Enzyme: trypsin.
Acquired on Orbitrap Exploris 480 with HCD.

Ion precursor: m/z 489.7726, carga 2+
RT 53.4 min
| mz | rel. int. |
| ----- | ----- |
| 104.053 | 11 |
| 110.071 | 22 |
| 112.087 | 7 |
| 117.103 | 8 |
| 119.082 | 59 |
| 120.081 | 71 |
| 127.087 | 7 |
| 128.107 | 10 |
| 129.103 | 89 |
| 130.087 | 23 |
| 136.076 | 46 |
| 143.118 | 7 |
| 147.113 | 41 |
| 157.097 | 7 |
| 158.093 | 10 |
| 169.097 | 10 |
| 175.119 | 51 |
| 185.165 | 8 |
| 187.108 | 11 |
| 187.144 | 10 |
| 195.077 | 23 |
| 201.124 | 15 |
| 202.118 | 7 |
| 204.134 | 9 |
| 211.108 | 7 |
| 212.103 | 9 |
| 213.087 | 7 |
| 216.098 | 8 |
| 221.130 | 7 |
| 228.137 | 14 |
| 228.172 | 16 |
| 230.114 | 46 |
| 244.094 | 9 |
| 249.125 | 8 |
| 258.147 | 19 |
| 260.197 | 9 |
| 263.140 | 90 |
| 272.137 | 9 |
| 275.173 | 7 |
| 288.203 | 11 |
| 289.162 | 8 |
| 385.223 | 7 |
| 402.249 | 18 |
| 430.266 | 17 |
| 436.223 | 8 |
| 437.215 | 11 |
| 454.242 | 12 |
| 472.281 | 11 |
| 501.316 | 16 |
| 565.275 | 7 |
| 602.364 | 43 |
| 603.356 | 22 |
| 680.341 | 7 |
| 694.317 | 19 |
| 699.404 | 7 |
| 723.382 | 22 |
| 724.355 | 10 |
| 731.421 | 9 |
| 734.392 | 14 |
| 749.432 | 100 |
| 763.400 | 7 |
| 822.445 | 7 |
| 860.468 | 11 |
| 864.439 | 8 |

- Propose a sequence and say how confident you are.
  TQFTVINR (high)

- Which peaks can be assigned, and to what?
  749.432 [y6], 120.081 [immonium F], 175.119 [y1], 230.114 [b2], 602.364 [y5], 402.249 [y3], 501.316 [y4], 860.468 [y7-NH3], 158.093 [y1-NH3], 272.137 [y2-NH3], 212.103 [b2-H2O], 731.421 [y6-H2O], 289.162 [y2], 385.223 [y3-NH3], 112.087 [immonium R-NH3], 202.118 [a2], 213.087 [b2-NH3]

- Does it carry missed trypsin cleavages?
  No.

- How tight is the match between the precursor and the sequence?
  Compared with the calculated m/z (489.7720), the error amounts to +1.2 ppm.

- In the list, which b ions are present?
  b2.